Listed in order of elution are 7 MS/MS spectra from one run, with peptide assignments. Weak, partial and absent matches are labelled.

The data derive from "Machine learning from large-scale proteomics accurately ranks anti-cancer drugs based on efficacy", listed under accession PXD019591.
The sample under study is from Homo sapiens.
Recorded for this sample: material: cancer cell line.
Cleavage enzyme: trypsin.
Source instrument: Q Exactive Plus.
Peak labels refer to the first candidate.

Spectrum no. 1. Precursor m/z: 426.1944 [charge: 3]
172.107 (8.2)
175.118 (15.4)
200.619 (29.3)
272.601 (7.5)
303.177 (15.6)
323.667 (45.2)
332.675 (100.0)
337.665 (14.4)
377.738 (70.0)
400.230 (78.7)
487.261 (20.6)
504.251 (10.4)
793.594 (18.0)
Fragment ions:
| m/z | ion |
|---|---|
| 175.12 | y1 |
| 303.18 | y3 |
| 400.23 | y4 |
| 200.62 | y4^2 |
| 487.26 | y5 |
Likeliest peptide: HTTSVS[+79.9663]PSPAGR - 55%; HTTS[+79.9663]VSPSPAGR - 15%; HT[+79.9663]TSVSPSPAGR - 10%; HTT[+79.9663]SVSPSPAGR - 5%
Localization is not certain.
From protein: Dedicator of cytokinesis protein 4 (DOCK4, Q8N1I0)
Organism: Homo sapiens

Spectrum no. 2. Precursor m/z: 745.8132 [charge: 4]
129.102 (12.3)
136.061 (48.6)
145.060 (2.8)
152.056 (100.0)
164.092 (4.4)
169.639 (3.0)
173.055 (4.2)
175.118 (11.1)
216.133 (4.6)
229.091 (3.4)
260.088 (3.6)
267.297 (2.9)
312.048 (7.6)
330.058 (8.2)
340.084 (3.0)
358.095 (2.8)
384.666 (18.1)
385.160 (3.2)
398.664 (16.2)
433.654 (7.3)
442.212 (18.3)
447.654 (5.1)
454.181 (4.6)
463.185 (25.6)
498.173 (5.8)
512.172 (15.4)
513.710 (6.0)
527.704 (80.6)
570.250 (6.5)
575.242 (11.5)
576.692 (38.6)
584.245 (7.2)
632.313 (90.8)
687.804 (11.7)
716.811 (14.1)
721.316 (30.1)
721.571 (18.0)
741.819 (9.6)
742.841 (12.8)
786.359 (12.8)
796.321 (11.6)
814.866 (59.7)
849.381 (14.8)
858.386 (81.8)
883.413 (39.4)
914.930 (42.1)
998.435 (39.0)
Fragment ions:
| m/z | ion |
|---|---|
| 175.12 | y1 |
| 632.31 | y5 |
| 883.41 | y7 |
| 442.21 | y7^2 |
| 998.44 | y8 |
| 742.84 | y13^2 |
| 786.36 | y14^2 |
| 814.87 | y15^2 |
| 858.39 | y16^2 |
| 914.93 | y17^2 |
| 173.06 | b2 |
| 260.09 | b3 |
| 447.65 | b8^2 |
| 512.17 | b9^2 |
| 576.69 | b10^2 |
| 849.38 | y16-H2O^2 |
| 796.32 | b8-H3PO4 |
| 398.66 | b8-H3PO4^2 |
| 463.19 | b9-H3PO4^2 |
| 527.70 | b10-H3PO4^2 |
| 584.25 | b11-H3PO4^2 |
| 145.06 | a2 |
| 721.32 | p-H3PO4^4 |
| 216.13 | int. KS |
| 721.57 | p-H3PO4^4 M+1 |
Likeliest peptide: DGSS[+79.9663]KSDHEELSGSSTNLADHNPSSWR - 50%; DGSSKS[+79.9663]DHEELSGSSTNLADHNPSSWR - 40%; DGS[+79.9663]SKSDHEELSGSSTNLADHNPSSWR - 10%
Localization is not certain.
From protein: Homeobox protein Meis2 (MEIS2, O14770)
Organism: Homo sapiens

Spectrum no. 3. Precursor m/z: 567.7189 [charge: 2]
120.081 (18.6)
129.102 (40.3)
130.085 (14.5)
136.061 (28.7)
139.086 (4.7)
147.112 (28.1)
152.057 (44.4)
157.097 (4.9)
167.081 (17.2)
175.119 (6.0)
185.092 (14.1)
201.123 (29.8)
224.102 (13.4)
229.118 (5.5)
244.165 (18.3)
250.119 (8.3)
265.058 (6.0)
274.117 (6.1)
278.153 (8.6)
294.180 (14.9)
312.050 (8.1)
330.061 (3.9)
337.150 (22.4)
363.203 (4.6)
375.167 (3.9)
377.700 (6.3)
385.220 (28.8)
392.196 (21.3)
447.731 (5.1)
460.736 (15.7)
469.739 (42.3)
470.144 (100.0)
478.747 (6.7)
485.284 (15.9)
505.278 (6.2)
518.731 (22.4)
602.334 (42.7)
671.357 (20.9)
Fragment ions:
| m/z | ion |
|---|---|
| 147.11 | y1 |
| 278.15 | y2 |
| 392.20 | y3 |
| 505.28 | y4 |
| 602.33 | y5 |
| 265.06 | b2 |
| 129.10 | y1-H2O |
| 130.09 | y1-NH3 |
| 375.17 | y3-NH3 |
| 671.36 | y6-H3PO4 |
| 167.08 | b2-H3PO4 |
| 518.73 | p-H3PO4^2 |
Likeliest peptide: S[+79.9663]PTS[+79.9663]PLNMK - 95%
Calculated mass: 1133.4229 Da
Bond coverage: 6 of 8
From protein: SWI/SNF-related matrix-associated actin-dependent regulator of chromatin subfamily A member 1 (SMARCA1, P28370)
Organism: Homo sapiens

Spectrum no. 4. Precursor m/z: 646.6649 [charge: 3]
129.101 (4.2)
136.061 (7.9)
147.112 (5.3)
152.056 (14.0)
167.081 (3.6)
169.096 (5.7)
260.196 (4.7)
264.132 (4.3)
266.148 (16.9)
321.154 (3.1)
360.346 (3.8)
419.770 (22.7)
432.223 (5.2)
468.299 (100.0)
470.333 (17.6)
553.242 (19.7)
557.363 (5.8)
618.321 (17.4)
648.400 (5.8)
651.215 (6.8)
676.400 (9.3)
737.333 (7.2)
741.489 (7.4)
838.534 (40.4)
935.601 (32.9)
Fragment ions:
| m/z | ion |
|---|---|
| 147.11 | y1 |
| 260.20 | y2 |
| 470.33 | y4 |
| 557.36 | y5 |
| 741.49 | y7 |
| 838.53 | y8 |
| 419.77 | y8^2 |
| 935.60 | y9 |
| 468.30 | y9^2 |
| 651.22 | b6 |
| 129.10 | y1-H2O |
| 553.24 | b6-H3PO4 |
| 737.33 | b8-H3PO4 |
| 169.10 | int. PA |
| 266.15 | int. PPA |
Likeliest peptide: M[+15.9949]AS[+79.9663]PPAPSPAPPAISPIIK - 85%; M[+15.9949]ASPPAPS[+79.9663]PAPPAISPIIK - 10%
Localization is not certain.
Calculated mass: 1936.9733 Da
Bond coverage: 8 of 18
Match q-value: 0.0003
From protein: Cdc42 effector protein 1 (CDC42EP1, Q00587)
Organism: Homo sapiens

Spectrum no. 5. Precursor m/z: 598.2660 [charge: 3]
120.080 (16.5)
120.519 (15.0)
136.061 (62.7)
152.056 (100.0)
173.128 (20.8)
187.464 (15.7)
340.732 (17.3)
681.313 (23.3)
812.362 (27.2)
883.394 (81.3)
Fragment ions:
| m/z | ion |
|---|---|
| 681.31 | y6 |
| 812.36 | y7 |
| 883.39 | y8 |
| 120.08 | Imm-F |
Likeliest peptide: S[+79.9663]ISENSLVAMDFSGQK - 20%; SIS[+79.9663]ENSLVAMDFSGQK - 20%; SISENS[+79.9663]LVAMDFSGQK - 15%
Localization is not certain.

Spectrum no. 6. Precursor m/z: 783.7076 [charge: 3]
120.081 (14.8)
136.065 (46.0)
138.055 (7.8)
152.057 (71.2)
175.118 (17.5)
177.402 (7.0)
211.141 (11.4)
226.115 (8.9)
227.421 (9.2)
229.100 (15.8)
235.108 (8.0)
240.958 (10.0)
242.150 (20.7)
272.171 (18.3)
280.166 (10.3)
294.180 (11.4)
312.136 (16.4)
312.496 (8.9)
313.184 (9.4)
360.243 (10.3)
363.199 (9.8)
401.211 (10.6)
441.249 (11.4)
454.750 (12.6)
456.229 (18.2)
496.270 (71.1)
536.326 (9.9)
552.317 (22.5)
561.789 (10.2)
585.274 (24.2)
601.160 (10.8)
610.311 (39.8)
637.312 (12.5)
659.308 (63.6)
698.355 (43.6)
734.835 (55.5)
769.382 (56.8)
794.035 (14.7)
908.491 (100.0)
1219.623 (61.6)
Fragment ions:
| m/z | ion |
|---|---|
| 175.12 | y1 |
| 456.23 | y4 |
| 585.27 | y5 |
| 698.36 | y6 |
| 908.49 | y8 |
| 454.75 | y8^2 |
| 659.31 | y11^2 |
| 242.15 | b2 |
| 441.25 | b4 |
| 496.27 | y9-H3PO4^2 |
| 561.79 | y10-H3PO4^2 |
| 1219.62 | y11-H3PO4 |
| 610.31 | y11-H3PO4^2 |
| 211.14 | int. PL |
| 229.10 | int. PM |
| 313.18 | int. QAL |
Likeliest peptide: IQQALTS[+79.9663]PLPMT[+79.9663]PILEGSHR - 75%; IQQALT[+79.9663]SPLPMT[+79.9663]PILEGSHR - 25%
Localization is not certain.
From protein: Phosphatase and actin regulator 4 (PHACTR4, Q8IZ21)
Organism: Homo sapiens

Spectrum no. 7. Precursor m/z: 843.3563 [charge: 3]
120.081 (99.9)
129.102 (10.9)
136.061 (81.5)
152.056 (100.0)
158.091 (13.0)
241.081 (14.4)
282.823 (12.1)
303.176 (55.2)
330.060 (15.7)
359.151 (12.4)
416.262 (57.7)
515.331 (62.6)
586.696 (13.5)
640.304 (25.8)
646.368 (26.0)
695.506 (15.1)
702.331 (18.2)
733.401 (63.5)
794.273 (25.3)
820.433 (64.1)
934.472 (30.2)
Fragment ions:
| m/z | ion |
|---|---|
| 303.18 | y3 |
| 416.26 | y4 |
| 515.33 | y5 |
| 646.37 | y6 |
| 733.40 | y7 |
| 820.43 | y8 |
| 934.47 | y9 |
| 158.09 | y1-NH3 |
| 120.08 | Imm-F |
Likeliest peptide: FS[+79.9663]FLASDTEEEEENSSMVLGAR - 50%; FSFLAS[+79.9663]DTEEEEENSSMVLGAR - 25%; FSFLASDT[+79.9663]EEEEENSSMVLGAR - 10%
Localization is not certain.
From protein: Histone-lysine N-methyltransferase SETD1A (SETD1A, O15047)
Organism: Homo sapiens